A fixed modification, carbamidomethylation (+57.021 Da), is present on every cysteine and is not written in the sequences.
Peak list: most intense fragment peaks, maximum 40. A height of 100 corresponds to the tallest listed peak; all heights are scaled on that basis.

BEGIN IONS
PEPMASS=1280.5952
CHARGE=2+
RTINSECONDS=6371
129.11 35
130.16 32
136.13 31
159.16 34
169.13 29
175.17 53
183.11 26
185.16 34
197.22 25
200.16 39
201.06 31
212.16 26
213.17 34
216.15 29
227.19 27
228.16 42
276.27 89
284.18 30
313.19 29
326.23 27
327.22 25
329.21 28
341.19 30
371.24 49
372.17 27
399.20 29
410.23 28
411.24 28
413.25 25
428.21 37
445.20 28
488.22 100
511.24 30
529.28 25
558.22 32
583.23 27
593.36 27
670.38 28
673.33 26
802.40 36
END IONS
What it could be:
1. DPNTTGSLGMAVSEAVEVAAGDPDTR - 90%
Mods: none | Molecular formula: C104H170N30O43S | Precursor error: -0.0 ppm | Explained intensity: 36% | Protein: tryptophan synthase (MSMEI_3224, I7G1M3) | Residues: 203-228 | Protein's organism: Mycolicibacterium smegmatis | Observed mass: 2559.176 Da | Order taken from the database: D1-P2, N3-T4, G6-S7, L8-V18, A19-D22, P23-D24
Labelled peaks: 175.17 is y1+, 276.27 is y2+, 488.22 is y4+, 802.40 is y8+, 213.17 is b2+, 428.21 is b4+, 529.28 is b5+, 673.33 is b7+, 410.23 is b4-H2O+, 511.24 is b5-H2O+, 185.16 is a2+

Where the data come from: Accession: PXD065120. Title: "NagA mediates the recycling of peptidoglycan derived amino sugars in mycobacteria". Sample organism: Mycolicibacterium smegmatis. Sample conditions: material: whole cells; medium: Middlebrook 7H9; time: mid-exponential phase (OD600 0.8); genotype: nagA deletion mutant. The peptides come from proteins digested with trypsin. Mass spectrometer: Orbitrap Fusion. The fragment scans are low resolution (about ±0.5 m/z).